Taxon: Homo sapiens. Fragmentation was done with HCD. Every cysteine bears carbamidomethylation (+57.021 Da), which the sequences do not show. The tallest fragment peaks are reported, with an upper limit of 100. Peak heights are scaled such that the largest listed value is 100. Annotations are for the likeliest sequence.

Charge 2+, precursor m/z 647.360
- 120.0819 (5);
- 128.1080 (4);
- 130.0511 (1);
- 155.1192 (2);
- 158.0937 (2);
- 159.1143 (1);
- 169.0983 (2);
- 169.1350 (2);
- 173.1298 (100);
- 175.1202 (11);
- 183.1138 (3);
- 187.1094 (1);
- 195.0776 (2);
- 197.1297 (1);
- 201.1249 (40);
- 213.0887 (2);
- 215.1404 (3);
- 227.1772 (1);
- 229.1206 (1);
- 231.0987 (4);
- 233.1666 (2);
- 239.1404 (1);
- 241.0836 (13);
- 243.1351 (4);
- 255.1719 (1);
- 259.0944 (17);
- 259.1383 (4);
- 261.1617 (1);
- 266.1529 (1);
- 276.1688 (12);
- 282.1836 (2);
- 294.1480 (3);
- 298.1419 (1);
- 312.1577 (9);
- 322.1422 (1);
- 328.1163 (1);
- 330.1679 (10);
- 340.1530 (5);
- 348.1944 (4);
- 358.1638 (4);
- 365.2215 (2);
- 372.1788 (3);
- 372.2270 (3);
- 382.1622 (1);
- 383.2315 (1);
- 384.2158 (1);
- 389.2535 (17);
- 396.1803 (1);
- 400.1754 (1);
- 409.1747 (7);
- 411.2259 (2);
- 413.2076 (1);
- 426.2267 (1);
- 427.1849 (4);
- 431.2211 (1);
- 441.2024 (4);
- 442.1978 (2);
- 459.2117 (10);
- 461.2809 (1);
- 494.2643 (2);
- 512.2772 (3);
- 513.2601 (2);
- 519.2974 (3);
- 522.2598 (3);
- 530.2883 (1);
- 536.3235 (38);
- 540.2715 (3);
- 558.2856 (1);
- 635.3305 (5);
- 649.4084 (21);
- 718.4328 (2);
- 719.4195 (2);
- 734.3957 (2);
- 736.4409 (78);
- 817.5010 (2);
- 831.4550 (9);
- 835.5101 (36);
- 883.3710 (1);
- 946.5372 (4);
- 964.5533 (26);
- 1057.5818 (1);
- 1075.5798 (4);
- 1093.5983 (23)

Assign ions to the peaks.
120.0819,Imm-F
158.0937,y1-NH3
159.1143,VS-CO internal
169.0983,VS-H2O internal
173.1298,a2
175.1202,y1
183.1138,b2-H2O
187.1094,VS internal
197.1297,LT-H2O internal
201.1249,b2
215.1404,LT internal
229.1206,EV internal
231.0987,EE-CO internal
233.1666,LF-CO internal
241.0836,EE-H2O internal
243.1351,LE internal
259.0944,EE internal
261.1617,LF internal
276.1688,y2
312.1577,b3-H2O
330.1679,b3
340.1530,EEV-H2O internal
348.1944,SLF internal
358.1638,EEV internal
372.1788,LEE internal
372.2270,y3-NH3
389.2535,y3
441.2024,b4-H2O
459.2117,b4
461.2809,SLFL internal
519.2974,y4-NH3
530.2883,a5
536.3235,y4
540.2715,b5-H2O
558.2856,b5
649.4084,y5
718.4328,y6-H2O
719.4195,y6-NH3
736.4409,y6
817.5010,y7-H2O
835.5101,y7
946.5372,y8-H2O
964.5533,y8
1075.5798,y9-H2O
1093.5983,y9

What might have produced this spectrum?
SLEEVSLFLTR
Match probability: 0.99
Other possibilities: none close

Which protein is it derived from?
Pleckstrin homology domain-containing family S member 1 (PLEKHS1, Q5SXH7), residues 374 to 384.

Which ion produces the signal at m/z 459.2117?
m/z 459.2117 is labelled b4, which refers to the first 4 residues (SLEE), charge 1+.